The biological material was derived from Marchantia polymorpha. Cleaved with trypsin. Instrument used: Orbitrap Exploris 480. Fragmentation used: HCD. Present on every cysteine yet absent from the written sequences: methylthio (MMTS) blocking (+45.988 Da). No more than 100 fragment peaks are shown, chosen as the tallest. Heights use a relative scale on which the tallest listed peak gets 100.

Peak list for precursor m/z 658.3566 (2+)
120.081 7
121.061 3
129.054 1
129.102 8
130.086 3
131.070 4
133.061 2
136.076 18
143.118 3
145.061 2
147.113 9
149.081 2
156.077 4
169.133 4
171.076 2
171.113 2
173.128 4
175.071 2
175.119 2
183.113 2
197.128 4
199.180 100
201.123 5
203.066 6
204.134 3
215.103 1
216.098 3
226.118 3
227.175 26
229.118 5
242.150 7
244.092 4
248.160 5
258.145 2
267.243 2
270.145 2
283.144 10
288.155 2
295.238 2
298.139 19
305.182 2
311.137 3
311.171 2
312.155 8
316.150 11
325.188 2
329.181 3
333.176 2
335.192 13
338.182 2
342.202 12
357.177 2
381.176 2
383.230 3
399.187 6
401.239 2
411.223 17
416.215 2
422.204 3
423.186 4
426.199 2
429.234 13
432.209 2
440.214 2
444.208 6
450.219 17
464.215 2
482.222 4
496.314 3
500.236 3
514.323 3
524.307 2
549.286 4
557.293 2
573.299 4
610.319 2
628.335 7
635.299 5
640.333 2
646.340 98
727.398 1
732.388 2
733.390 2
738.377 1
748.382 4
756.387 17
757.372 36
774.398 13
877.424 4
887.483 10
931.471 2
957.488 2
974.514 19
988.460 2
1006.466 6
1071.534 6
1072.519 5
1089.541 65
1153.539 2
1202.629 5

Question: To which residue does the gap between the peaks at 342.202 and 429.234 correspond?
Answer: Peak-to-peak difference 87.032; matches serine (S), residue mass 87.032.

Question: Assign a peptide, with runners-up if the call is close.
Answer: LIDSIQPVDSTK (prob. 99%)

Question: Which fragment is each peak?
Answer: y1+ = 147.113 | y2+ = 248.160 | y3+ = 335.192 | y4+ = 450.219 | y5+ = 549.286 | y6+ = 646.340 | y7+ = 774.398 | y8+ = 887.483 | y9+ = 974.514 | y10+ = 1089.541 | y11+ = 1202.629 | b2+ = 227.175 | b3+ = 342.202 | b4+ = 429.234 | y1-H2O+ = 129.102 | y1-NH3+ = 130.086 | y4-H2O+ = 432.209 | y6-H2O+ = 628.335 | y7-H2O+ = 756.387 | y7-NH3+ = 757.372 | y9-NH3+ = 957.488 | y10-H2O+ = 1071.534 | y10-NH3+ = 1072.519 | b4-H2O+ = 411.223 | b5-H2O+ = 524.307 | a2+ = 199.180 | a4+ = 401.239 | internal-PV-CO = 169.133 | internal-SI-CO = 173.128 | internal-DS-CO = 175.071 | internal-SI-H2O = 183.113 | internal-PV = 197.128 | internal-SI = 201.123 | internal-DS = 203.066 | internal-VD = 215.103 | internal-QP = 226.118 | internal-ID = 229.118 | internal-IQ = 242.150 | internal-IDS-H2O = 298.139 | internal-SIQ-H2O = 311.171 | internal-PVD = 312.155 | internal-IDS = 316.150 | internal-QPV = 325.188 | internal-SIQ = 329.181 | internal-PVDS = 399.187 | internal-QPVD = 440.214 | internal-DSIQ = 444.208 | internal-PVDST = 500.236

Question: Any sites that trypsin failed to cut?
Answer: There are none.

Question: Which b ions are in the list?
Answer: b2, b3 and b4.